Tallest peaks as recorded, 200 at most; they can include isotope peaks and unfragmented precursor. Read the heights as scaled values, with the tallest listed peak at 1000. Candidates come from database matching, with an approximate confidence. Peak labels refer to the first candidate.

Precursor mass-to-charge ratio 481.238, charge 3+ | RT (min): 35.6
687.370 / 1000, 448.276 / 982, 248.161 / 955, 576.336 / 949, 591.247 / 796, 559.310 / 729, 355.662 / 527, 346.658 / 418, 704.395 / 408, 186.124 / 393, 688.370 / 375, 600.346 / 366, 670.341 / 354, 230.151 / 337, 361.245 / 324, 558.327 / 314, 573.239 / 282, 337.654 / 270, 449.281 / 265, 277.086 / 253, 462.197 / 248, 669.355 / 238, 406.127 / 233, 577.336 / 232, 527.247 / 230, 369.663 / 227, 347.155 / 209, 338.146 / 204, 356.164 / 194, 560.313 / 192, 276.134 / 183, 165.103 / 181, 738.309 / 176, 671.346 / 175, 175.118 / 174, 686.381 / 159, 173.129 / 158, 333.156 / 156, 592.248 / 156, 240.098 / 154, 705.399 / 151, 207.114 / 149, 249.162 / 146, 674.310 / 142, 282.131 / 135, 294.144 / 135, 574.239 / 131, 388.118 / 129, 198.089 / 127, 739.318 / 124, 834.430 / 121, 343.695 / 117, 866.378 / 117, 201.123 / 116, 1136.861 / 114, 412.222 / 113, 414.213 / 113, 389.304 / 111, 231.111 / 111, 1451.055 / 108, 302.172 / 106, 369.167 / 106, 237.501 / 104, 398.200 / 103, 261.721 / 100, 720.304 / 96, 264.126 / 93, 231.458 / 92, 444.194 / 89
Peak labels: 248.161 y2, 361.245 y3, 448.276 y4, 576.336 y5, 704.395 y6, 186.124 b2, 333.156 b3, 462.197 b4, 591.247 b5, 738.309 b6, 369.663 b6²⁺, 866.378 b7, 230.151 y2-H2O, 558.327 y5-H2O, 559.310 y5-NH3, 686.381 y6-H2O, 687.370 y6-NH3, 343.695 y6-H2O²⁺, 834.430 y7-NH3, 444.194 b4-H2O, 527.247 b5-CH4SO, 573.239 b5-H2O, 720.304 b6-H2O, 173.129 internal SL-CO, 201.123 internal SL, 276.134 internal FQ, 277.086 internal M[+15.9949]E, 302.172 internal SLT, 388.118 internal M[+15.9949]EE-H2O, 406.127 internal M[+15.9949]EE, 249.162 y2 13C, 449.281 y4 13C, 560.313 y5-NH3 13C, 574.239 b5-H2O 13C, 577.336 y5 13C, 592.248 b5 13C, 688.370 y6-NH3 13C, 705.399 y6 13C, 739.318 b6 13C
Possible sequences:
1) GKM[+15.9949]EEFQQSLTK, 99%
Modified residues: oxidation on M3 | Calculated monoisotopic mass: 1440.6919 Da | Cleavages seen: 9 of 11 | Protein: Phosphoglycerate kinase (RvY_17552-1, A0A1D1W2I0) | Position in protein: 283-294 | Species: Ramazzottius varieornatus | Neutral mass: 1440.692 Da

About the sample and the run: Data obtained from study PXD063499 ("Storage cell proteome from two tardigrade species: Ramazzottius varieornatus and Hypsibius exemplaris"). Species in the dataset: Ramazzottius varieornatus and Hypsibius exemplaris. Two tardigrade species with different desiccation tolerance were compared by proteomics of their isolated storage cells, aiming to identify protein differences that could explain the tolerance disparity. Storage cells were isolated from starved adult animals of each species. Experimental condition: material: storage cells; treatment: starved 48 h. Proteins were cut into peptides with trypsin. Fragmentation was carried out by HCD, with Orbitrap Exploris 480 as the instrument.